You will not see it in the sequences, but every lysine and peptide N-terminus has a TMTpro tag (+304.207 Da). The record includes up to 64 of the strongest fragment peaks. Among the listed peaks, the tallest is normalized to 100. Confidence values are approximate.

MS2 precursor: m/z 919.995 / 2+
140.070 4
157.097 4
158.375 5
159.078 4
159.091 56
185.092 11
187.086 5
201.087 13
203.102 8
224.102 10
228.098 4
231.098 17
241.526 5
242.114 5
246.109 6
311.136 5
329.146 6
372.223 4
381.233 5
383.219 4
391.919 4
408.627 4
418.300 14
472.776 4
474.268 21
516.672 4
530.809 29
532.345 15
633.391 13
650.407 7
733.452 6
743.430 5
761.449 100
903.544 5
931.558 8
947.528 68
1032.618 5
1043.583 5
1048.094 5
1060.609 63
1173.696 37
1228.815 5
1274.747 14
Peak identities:
b1	418.30
b2	532.35
b3	633.39
b4	761.45
b5	947.53
b6	1060.61
b7	1173.70
b8	1274.75
y2-18	201.09
b6-17	1043.58
a4	733.45
a6	1032.62
internal GT	159.08
internal TT-18	185.09
internal TT	203.10
internal TSG-18	228.10
internal TE	231.10
internal TSG	246.11
W immonium	159.09
Proposed peptide: INTQWLLTSGTTEA (0.99)
Share of listed intensity explained: 74%; Protein: Streptavidin (P22629); Species: Streptomyces avidinii; Specificity: one end was not made by the enzyme; Residues the ladder does not order: S9-A14

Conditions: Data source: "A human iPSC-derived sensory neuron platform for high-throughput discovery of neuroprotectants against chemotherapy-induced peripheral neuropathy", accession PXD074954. The sample under study is from Homo sapiens. Experimental condition: run type: fraction series; extract: Fe-NTA phosphopeptide enrichment; fraction: 1. Peptides were produced with trypsin as the protease. MS instrument: Orbitrap Ascend | fragmentation: HCD.